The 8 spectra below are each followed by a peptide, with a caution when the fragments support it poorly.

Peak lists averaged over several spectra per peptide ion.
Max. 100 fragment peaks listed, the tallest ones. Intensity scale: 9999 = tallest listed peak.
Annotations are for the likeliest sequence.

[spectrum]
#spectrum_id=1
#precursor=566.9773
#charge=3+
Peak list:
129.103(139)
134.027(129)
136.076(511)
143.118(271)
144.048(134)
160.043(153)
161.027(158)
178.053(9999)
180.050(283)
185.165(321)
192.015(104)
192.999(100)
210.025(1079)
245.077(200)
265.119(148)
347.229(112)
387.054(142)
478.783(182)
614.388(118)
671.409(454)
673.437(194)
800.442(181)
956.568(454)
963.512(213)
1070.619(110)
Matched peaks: {"a2+": 185.165, "y8++": 478.783, "y6+": 673.437, "y8+": 956.568, "y9+": 1070.619}
Ranking: {"IVDEATNPWGIKVTR": 0.60}

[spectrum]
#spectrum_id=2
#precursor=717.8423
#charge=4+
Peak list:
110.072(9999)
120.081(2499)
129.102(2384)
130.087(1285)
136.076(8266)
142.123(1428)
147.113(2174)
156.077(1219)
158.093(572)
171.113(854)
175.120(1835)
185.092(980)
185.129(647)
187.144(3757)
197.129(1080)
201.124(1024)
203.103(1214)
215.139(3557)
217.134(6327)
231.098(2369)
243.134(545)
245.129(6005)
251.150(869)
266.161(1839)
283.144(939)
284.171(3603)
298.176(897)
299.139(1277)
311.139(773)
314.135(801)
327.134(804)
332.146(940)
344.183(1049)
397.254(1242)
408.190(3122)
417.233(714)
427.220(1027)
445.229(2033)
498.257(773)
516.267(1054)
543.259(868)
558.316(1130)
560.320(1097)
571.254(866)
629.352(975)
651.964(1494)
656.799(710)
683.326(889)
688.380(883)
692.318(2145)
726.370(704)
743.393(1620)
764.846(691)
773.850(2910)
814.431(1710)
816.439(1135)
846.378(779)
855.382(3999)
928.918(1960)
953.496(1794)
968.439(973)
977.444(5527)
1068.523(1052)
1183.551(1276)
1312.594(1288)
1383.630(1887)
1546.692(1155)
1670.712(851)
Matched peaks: {"imm(H)": 110.072, "imm(F)": 120.081, "y1-H2O+": 129.102, "y1-NH3+": 130.087, "imm(Y)": 136.076, "y1+": 147.113, "internal-TT-H2O": 185.092, "internal-IA": 185.129, "a2+": 187.144, "b2-H2O+": 197.129, "internal-TT": 203.103, "b2+": 215.139, "internal-PF-CO": 217.134, "internal-TE": 231.098, "internal-EI": 243.134, "internal-PF": 245.129, "internal-LH": 251.150, "y2-H2O+": 266.161, "internal-FY-CO": 283.144, "y2+": 284.171, "b3-H2O+": 298.176, "internal-YY-CO": 299.139, "internal-FY": 311.139, "internal-TTE-H2O": 314.135, "internal-YY": 327.134, "internal-TTE": 332.146, "internal-TEI": 344.183, "y3+": 397.254, "internal-PFY": 408.190, "a4+": 417.233, "b4-H2O+": 427.220, "b4+": 445.229, "b5+": 558.316, "y4+": 560.320, "internal-PFYY": 571.254, "b6+": 629.352, "y15+++": 651.964, "y10++": 656.799, "y5+": 688.380, "y11++": 692.318, "b7-NH3+": 726.370, "b7+": 743.393, "y12-H2O++": 764.846, "y12++": 773.850, "b8+": 814.431, "y6+": 816.439, "y13-H2O++": 846.378, "y13++": 855.382, "y14++": 928.918, "y7+": 953.496, "y15-H2O++": 968.439, "y15++": 977.444, "y8+": 1068.523, "y9+": 1183.551, "y10+": 1312.594, "y11+": 1383.630, "y12+": 1546.692}
Ranking: {"ITTEIANATPFYYAEDDHQQYLHK": 0.99}
Calculated mass: 2867.3402 Da
Species: Escherichia coli

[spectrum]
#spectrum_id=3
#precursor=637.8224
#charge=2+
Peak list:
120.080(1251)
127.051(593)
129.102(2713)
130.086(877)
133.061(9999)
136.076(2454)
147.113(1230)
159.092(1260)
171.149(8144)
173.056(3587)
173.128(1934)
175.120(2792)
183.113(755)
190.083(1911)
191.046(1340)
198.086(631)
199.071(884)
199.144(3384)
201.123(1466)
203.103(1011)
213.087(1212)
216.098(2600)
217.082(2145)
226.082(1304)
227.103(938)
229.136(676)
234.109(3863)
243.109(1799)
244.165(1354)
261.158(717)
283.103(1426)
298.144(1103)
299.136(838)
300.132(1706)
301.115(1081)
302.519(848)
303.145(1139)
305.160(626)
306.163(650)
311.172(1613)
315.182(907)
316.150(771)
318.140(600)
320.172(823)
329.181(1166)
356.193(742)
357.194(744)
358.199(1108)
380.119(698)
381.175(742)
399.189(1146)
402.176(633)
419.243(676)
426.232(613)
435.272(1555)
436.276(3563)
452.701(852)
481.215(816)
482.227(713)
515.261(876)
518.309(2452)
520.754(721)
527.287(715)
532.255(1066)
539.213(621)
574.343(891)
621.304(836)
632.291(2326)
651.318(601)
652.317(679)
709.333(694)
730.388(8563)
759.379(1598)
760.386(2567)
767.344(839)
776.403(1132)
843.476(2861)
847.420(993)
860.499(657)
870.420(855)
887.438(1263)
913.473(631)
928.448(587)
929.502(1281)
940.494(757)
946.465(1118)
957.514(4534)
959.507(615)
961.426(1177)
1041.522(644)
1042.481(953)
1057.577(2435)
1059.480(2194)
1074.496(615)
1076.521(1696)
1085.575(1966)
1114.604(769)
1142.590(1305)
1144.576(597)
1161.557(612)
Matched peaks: {"y1+": 133.061, "imm(W)": 159.092, "a2+": 173.128, "b2-H2O+": 183.113, "b2+": 201.123, "y2-H2O+": 216.098, "y2-NH3+": 217.082, "y2+": 234.109, "internal-PEA": 298.144, "b3-H2O+": 311.172, "b3+": 329.181, "internal-PEAT": 399.189, "internal-SQW": 402.176, "internal-KPEA": 426.232, "b4+": 515.261, "y6+": 632.291, "y7+": 760.386, "y8-H2O+": 928.448, "b8+": 940.494, "y8+": 946.465, "a10+": 1114.604, "b10+": 1142.590, "y10+": 1161.557}
Ranking: {"ISQWKPEATTN": 0.99}
Calculated mass: 1273.6303 Da
Species: Escherichia coli

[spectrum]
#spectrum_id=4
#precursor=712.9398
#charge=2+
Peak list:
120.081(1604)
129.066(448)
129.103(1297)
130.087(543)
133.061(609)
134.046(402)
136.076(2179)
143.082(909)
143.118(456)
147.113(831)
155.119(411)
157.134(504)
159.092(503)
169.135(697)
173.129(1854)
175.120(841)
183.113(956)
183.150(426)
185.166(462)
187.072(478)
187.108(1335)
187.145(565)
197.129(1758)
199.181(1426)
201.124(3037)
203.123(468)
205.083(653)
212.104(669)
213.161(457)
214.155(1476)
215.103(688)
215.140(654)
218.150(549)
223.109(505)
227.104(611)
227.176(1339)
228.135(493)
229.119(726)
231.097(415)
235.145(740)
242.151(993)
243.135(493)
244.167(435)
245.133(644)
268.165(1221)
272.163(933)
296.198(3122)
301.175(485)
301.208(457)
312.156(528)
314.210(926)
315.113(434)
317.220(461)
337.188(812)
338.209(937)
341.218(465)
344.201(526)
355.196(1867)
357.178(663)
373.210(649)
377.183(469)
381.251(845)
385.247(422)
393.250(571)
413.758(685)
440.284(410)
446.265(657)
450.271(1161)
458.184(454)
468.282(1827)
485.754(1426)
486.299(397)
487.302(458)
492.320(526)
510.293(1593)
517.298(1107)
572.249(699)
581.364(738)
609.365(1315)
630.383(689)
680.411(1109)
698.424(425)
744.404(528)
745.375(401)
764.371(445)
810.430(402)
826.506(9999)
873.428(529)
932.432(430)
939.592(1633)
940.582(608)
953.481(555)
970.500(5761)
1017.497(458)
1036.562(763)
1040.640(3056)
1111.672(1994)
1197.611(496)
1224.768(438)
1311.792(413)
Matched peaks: {"y1-H2O+": 129.103, "y1-NH3+": 130.087, "y1+": 147.113, "a2+": 173.129, "b2-H2O+": 183.113, "b2+": 201.124, "y2+": 218.150, "internal-SLA": 272.163, "b3-H2O+": 296.198, "b3+": 314.210, "y3+": 317.220, "internal-SLAT": 373.210, "internal-PVIA": 381.251, "b4+": 385.247, "y8++": 413.758, "y4+": 446.265, "b5-H2O+": 468.282, "b5+": 486.299, "internal-PVIAE": 510.293, "y5+": 517.298, "b6-H2O+": 581.364, "internal-PVIAEV": 609.365, "y6+": 630.383, "y8+": 826.506, "y9+": 939.592, "y9+ isotope": 940.582, "y10+": 1040.640, "y11+": 1111.672, "y12+": 1224.768, "y13+": 1311.792}
Ranking: {"ISLATLPVIAEVAK": 0.99}
Calculated mass: 1423.8650 Da
Species: Escherichia coli

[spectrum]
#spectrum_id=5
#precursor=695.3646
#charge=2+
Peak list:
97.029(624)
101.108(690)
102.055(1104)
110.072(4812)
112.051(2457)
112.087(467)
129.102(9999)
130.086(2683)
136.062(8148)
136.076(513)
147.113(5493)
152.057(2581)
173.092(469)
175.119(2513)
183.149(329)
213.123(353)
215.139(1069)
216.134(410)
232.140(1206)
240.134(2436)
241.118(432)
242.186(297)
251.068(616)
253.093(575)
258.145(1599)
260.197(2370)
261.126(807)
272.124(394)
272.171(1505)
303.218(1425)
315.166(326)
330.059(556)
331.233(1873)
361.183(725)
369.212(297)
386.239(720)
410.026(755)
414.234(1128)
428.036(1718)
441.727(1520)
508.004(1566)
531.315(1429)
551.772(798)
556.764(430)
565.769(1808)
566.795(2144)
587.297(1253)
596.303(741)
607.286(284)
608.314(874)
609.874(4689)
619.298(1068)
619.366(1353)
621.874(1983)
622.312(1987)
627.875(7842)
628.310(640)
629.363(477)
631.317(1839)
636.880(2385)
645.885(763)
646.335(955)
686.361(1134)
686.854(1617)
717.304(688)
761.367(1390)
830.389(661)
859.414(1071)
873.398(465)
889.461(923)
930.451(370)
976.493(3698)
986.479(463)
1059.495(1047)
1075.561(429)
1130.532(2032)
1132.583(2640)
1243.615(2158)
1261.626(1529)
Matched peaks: {"a1+": 101.108, "imm(E)": 102.055, "y1-H2O+": 129.102, "y1-NH3+": 130.086, "y1+": 147.113, "b2-H2O+": 240.134, "b2-NH3+": 241.118, "y2-H2O+": 242.186, "b2+": 258.145, "y2+": 260.197, "internal-AEA": 272.124, "b3+": 315.166, "y3+": 331.233, "a4+": 386.239, "b4+": 414.234, "y5+": 531.315, "b11-H2O++": 556.764, "b11++": 565.769, "y11++": 566.795, "b12++": 622.312, "b6+": 629.363, "y12++": 631.317, "y6+": 646.335, "prec-H2O++": 686.361, "prec-NH3++": 686.854, "y7+": 761.367, "b8+": 859.414, "y8+": 889.461, "b9+": 930.451, "y9+": 976.493, "b10+": 1059.495, "y10+": 1075.561, "b11+": 1130.532, "y11+": 1132.583, "b12+": 1243.615, "y12+": 1261.626}
Ranking: {"KEGVSKDDAEALK": 0.99}
Calculated mass: 1388.7147 Da
Species: Escherichia coli

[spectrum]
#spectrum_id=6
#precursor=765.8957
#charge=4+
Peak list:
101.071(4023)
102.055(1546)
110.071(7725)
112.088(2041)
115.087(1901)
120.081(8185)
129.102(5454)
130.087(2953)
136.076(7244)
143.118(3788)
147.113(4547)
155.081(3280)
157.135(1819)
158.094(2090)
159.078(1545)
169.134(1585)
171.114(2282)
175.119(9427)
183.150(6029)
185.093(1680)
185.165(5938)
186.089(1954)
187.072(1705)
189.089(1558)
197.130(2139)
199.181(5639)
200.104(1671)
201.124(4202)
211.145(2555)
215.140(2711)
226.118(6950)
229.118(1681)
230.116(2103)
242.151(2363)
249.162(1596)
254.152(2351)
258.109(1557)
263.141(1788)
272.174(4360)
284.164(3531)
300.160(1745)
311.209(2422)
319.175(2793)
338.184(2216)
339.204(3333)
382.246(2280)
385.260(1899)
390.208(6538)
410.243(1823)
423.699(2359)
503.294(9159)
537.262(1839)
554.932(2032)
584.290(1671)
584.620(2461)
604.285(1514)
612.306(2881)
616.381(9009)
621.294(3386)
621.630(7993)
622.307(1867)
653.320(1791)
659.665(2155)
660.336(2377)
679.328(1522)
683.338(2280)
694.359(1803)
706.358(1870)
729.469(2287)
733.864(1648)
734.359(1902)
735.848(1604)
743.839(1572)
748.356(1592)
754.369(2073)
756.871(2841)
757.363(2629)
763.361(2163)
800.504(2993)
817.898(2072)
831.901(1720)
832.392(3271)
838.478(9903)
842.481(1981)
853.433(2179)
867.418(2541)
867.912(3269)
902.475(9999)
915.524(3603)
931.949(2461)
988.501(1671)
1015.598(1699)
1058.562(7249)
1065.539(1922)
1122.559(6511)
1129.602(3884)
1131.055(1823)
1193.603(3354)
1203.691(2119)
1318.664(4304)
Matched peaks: {"imm(Q)": 101.071, "imm(E)": 102.055, "imm(H)": 110.071, "imm(R-NH3)": 112.088, "y1-NH3+": 158.094, "y1+": 175.119, "b2+": 201.124, "b4-H2O++": 229.118, "internal-DAL": 300.160, "y3+": 319.175, "b3+": 338.184, "y4+": 390.208, "y5+": 503.294, "b5+": 604.285, "y6+": 616.381, "b16+++": 621.630, "y7+": 729.469, "b20+++": 754.369, "y8+": 800.504, "b14++": 832.392, "b23+++": 853.433, "b15++": 867.912, "y9+": 915.524, "b16++": 931.949, "b17++": 988.501, "b20-NH3++": 1122.559, "b20++": 1131.055}
Ranking: {"ISHHEN[Deamidated]QVQVHSEHAQLAVDALLIASGR": 0.55, "ISHHENQVQVHSEHAQ[Deamidated]LAVDALLIASGR": 0.40}
The peaks do not settle the modification site.
Species: Escherichia coli

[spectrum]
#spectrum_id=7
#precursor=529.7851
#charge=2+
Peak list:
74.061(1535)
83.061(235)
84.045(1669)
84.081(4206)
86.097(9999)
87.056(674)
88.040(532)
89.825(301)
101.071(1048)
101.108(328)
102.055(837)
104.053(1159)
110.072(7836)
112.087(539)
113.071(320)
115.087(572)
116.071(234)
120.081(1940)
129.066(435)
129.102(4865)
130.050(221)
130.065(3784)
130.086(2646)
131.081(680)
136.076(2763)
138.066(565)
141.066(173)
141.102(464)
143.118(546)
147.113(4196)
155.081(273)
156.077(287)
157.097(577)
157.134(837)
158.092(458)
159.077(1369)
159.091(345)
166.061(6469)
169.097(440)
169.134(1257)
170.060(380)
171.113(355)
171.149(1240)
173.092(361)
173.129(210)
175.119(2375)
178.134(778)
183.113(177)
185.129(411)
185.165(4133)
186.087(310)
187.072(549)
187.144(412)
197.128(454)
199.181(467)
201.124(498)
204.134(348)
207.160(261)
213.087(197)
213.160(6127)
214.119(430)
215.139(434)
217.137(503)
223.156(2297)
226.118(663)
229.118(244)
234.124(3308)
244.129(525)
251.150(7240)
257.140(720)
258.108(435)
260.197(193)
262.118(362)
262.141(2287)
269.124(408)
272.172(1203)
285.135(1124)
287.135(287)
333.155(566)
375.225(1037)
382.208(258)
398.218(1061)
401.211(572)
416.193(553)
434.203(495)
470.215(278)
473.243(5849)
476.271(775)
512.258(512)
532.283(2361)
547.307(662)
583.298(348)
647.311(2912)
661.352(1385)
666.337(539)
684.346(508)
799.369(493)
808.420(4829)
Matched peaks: {"imm(T)": 74.061, "imm(K-NH3)": 84.081, "imm(L/I)": 86.097, "imm(N)": 87.056, "imm(D)": 88.040, "imm(K)": 101.108, "imm(H)": 110.072, "imm(F)": 120.081, "y1-H2O+": 129.102, "y1-NH3+": 130.086, "y1+": 147.113, "internal-AT-H2O": 155.081, "internal-NA-CO": 158.092, "internal-AT": 173.092, "internal-NA": 186.087, "internal-TL-CO": 187.144, "internal-TL-H2O": 197.128, "internal-LD-CO": 201.124, "internal-TL": 215.139, "a2+": 223.156, "internal-LD": 229.118, "internal-FN-CO": 234.124, "y2-H2O+": 244.129, "b2+": 251.150, "internal-HF-CO": 257.140, "internal-FN": 262.118, "y2+": 262.141, "internal-NAT-H2O": 269.124, "internal-HF": 285.135, "internal-NAT": 287.135, "internal-FNA": 333.155, "y3+": 375.225, "b3+": 398.218, "internal-FNAT": 434.203, "internal-HFNA": 470.215, "y8++": 473.243, "y4+": 476.271, "b4+": 512.258, "y5+": 547.307, "b5+": 583.298, "y6+": 661.352, "b6-H2O+": 666.337, "b6+": 684.346, "y7+": 808.420}
Ranking: {"IHFNATLDK": 0.99}
Calculated mass: 1057.5556 Da
Species: Escherichia coli

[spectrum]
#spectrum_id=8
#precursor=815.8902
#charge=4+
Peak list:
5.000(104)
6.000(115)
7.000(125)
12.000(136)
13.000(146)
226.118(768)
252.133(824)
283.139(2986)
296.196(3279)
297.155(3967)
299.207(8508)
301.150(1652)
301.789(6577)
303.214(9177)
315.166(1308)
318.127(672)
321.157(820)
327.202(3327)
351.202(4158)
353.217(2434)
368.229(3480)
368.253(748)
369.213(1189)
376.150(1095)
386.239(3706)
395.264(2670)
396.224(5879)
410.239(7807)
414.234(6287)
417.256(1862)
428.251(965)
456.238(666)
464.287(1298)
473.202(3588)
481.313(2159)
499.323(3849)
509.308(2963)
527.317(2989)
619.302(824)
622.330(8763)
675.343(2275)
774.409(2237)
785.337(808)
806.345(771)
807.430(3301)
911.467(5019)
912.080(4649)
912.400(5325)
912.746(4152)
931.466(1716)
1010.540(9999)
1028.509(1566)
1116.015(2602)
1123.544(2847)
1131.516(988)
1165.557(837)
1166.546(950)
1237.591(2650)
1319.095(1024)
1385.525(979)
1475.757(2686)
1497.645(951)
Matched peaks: {"internal-SLN-H2O": 297.155, "a4+": 299.207, "internal-GGVS": 301.150, "y2+": 303.214, "internal-SLN": 315.166, "b4+": 327.202, "internal-PYD": 376.150, "a5+": 386.239, "b5-H2O+": 396.224, "b5+": 414.234, "y3+": 417.256, "internal-SLNL": 428.251, "y7++": 456.238, "internal-PPYD": 473.202, "a6+": 499.323, "b6-H2O+": 509.308, "b6+": 527.317, "y10++": 619.302, "y5+": 675.343, "y6+": 774.409, "y13++": 785.337, "y7+": 911.467, "y24+++": 912.080, "y24+++ isotope": 912.400, "y24+++ 2nd isotope": 912.746, "y9+": 1123.544, "y20++": 1131.516, "y10+": 1237.591, "y23++": 1319.095}
Ranking: {"IGGVSLPPYDSLNLGAHC[Carbamidomethyl]GDNPDHVEENRK": 0.90}
Calculated mass: 3259.5316 Da
Species: Escherichia coli

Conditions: The sample material stems from Escherichia coli. Fragmentation mode: HCD.